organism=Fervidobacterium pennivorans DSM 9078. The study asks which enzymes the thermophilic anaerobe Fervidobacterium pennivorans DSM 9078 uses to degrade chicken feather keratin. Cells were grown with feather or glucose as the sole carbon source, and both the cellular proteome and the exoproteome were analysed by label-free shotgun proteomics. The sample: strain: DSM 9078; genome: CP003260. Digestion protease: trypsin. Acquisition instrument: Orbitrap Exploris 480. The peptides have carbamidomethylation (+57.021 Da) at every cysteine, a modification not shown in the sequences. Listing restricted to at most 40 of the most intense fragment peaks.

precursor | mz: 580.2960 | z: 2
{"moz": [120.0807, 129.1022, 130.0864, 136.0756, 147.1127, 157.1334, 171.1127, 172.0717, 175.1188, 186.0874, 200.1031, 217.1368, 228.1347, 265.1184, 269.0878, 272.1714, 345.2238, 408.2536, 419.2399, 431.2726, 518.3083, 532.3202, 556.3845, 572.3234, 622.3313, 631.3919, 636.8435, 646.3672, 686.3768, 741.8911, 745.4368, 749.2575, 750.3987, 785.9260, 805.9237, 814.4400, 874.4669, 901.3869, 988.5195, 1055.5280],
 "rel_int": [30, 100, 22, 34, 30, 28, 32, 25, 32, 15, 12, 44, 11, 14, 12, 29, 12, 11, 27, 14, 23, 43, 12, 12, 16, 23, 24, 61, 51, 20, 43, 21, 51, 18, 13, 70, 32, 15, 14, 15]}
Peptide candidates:
#1 NGNEVQVFPR [99%]
Modified residues: none; Chemical formula: C50H78N16O16; Calculated monoisotopic mass: 1158.5782 Da; Precursor error: -0.6 ppm; Explained intensity: 27%; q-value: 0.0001; Protein: Elongation factor G (fusA, H9UDA0); Protein positions: 297-306; Organism: Fervidobacterium pennivorans; Observed mass: 1158.577 Da; Residues the ladder does not order: N1-G2, N3-E4
Peak labels: 175.12 (y1), 272.17 (y2), 419.24 (y3), 518.31 (y4), 646.37 (y5), 745.44 (y6), 988.52 (y8), 172.07 (b2), 269.09 (b3-NH3), 120.08 (immonium F)